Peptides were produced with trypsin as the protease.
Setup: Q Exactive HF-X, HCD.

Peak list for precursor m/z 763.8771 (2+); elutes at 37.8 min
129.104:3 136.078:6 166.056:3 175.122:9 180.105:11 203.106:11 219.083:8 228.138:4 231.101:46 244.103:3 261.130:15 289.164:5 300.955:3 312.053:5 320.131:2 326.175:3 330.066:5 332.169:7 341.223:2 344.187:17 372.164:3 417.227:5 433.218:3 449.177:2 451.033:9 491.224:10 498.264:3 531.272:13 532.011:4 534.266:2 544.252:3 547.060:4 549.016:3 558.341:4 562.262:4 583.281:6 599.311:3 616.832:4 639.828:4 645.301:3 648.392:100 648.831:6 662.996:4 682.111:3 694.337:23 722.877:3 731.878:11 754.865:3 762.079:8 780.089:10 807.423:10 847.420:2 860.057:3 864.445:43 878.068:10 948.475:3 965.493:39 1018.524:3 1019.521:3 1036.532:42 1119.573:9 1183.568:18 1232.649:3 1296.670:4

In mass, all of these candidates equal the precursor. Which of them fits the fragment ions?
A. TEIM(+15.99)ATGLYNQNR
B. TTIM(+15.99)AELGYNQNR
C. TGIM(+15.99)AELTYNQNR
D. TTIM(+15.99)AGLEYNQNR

TEIM(+15.99)ATGLYNQNR, option A. Matched b and y ions: 15 for A, 8 for B, 5 for C and 7 for D.

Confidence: near certain, 99%
Fragment annotation:
- b2, 231.101
- y7, 864.445
- y9, 1036.532
- y8, 965.493
- y5, 694.337
- y10, 1183.568
- b3, 344.187
- internal-IM(+15.99), 261.130
- y4, 531.272
- a2, 203.106
- p-CH4SO++, 731.878
- b4, 491.224
- y6, 807.423
- y10-CH4SO, 1119.573
- y1, 175.122
- internal-M(+15.99)A, 219.083
- internal-IM(+15.99)A, 332.169
- imm(Y), 136.078
- y11++, 648.831
- y10-H2O++, 583.281
- y2, 289.164
- y3, 417.227
- y11-H2O++, 639.828
- b5, 562.262
- y11-CH4SO++, 616.832
- y9-H2O iso1, 1019.521
- y9-H2O, 1018.524
- y11-CH4SO, 1232.649
- b6-CH4SO, 599.311
- b3-H2O, 326.175
- b5-H2O, 544.252
- b5-CH4SO, 498.264
- internal-IM(+15.99)AT, 433.218
- y8-NH3, 948.475
- b6-H2O, 645.301
- internal-M(+15.99)AT, 320.131
- a5, 534.266
- y7-NH3, 847.420